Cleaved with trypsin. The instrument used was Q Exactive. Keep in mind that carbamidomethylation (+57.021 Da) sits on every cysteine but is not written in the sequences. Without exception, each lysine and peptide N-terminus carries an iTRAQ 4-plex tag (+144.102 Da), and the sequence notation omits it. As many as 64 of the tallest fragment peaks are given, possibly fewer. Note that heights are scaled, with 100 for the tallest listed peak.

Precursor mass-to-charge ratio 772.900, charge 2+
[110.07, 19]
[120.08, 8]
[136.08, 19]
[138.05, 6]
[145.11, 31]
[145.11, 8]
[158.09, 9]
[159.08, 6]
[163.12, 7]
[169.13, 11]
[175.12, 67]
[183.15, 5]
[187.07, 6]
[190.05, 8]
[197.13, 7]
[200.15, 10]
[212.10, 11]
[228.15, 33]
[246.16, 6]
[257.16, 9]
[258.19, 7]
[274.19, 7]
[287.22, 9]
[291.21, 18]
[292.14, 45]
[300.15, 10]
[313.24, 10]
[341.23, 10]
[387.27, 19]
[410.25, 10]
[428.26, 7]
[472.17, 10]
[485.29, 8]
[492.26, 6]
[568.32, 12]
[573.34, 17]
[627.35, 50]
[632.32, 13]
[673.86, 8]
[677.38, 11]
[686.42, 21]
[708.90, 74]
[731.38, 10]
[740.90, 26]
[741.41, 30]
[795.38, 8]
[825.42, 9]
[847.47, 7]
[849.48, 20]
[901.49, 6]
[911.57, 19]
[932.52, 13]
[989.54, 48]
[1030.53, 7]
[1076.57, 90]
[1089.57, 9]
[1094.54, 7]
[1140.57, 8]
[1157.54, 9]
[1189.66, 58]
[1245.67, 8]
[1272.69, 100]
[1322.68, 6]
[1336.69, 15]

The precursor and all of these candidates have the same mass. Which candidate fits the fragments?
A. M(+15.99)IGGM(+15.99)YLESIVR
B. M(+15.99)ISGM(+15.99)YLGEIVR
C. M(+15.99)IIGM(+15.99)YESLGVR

The answer is M(+15.99)ISGM(+15.99)YLGEIVR, option B.

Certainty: near certain, 99%
Fragment matches:
1076.57 y10-64
175.12 y1
1189.66 y11-64
989.54 y9-64
292.14 b1
145.11 tag ion
741.41 precursor-64^2 iso1
740.90 precursor-64^2
686.42 y6
849.48 y7
136.08 imm(Y)
387.27 y3
573.34 y5
932.52 y8-64
632.32 b5-64
300.15 internal LGE
341.23 b2-64
257.16 y2-17
158.09 y1-17
1140.57 y10
795.38 b6-64
485.29 b4-64
1094.54 b9-64
274.19 y2
428.26 b3-64
492.26 b3